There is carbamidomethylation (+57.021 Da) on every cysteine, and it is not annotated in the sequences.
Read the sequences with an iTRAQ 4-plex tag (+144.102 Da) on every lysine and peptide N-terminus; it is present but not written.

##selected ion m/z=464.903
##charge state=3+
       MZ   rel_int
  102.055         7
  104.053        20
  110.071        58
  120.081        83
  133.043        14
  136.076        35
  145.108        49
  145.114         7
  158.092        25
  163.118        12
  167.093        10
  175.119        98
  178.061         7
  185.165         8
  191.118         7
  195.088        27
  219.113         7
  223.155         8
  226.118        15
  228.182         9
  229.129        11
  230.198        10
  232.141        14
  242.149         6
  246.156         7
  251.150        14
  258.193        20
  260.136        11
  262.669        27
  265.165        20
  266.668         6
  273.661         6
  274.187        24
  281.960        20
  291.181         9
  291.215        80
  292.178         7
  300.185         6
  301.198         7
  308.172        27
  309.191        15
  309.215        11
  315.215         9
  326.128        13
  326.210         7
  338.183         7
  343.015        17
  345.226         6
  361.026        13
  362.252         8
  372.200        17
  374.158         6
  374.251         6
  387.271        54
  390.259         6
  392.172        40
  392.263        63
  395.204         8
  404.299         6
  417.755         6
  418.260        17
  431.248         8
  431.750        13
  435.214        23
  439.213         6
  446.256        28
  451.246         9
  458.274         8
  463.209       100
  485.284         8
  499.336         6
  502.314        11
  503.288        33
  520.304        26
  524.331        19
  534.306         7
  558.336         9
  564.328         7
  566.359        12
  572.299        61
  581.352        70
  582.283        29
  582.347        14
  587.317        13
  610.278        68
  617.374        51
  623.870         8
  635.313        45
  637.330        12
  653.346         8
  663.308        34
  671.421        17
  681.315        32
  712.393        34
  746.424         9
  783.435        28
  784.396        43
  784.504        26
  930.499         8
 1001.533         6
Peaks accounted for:
y1+ +R 175.119
y2+ +V 274.187
y3+ +L 387.271
y4+ +H 524.331
y4++ 262.669
y5+ +G 581.352
y5++ 291.181
y6+ +M 712.393
y7+ +A 783.435
y8+ +F 930.499
y9+ +A 1001.533
b1+ +S 232.141
b2+ +C 392.172
b3+ +A 463.209
b4+ +F 610.278
b5+ +A 681.315
y1-NH3+ 158.092
y5-NH3+ 564.328
b2-H2O+ 374.158
b5-H2O+ 663.308
a3+ 435.214
a4+ 582.283
internal GH-CO 167.093
internal AF-CO 191.118
internal GH 195.088
internal AF 219.113
internal HL-CO 223.155
internal HL 251.150
internal GHL 308.172
internal MGH 326.128
internal MGHL 439.213
M immonium 104.053
H immonium 110.071
F immonium 120.081
C(cam) immonium 133.043
whole tag 145.108
First choice: SCAFAMGHLVR (confidence 0.99)
Mods: only the fixed ones | Calculated monoisotopic mass: 1391.6924 Da | From protein: Proteasome adapter and scaffold protein ECM29 (Ecpas, Q6PDI5) | Organism: Mus musculus | Neutral mass: 1391.687 Da

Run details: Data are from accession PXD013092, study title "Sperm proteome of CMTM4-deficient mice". Sample species: Mus musculus. Sample conditions: material: sperm; itraq mix: Cmtm4 knockout and wild type. Proteins were subjected to digestion with trypsin. The instrument was Q Exactive.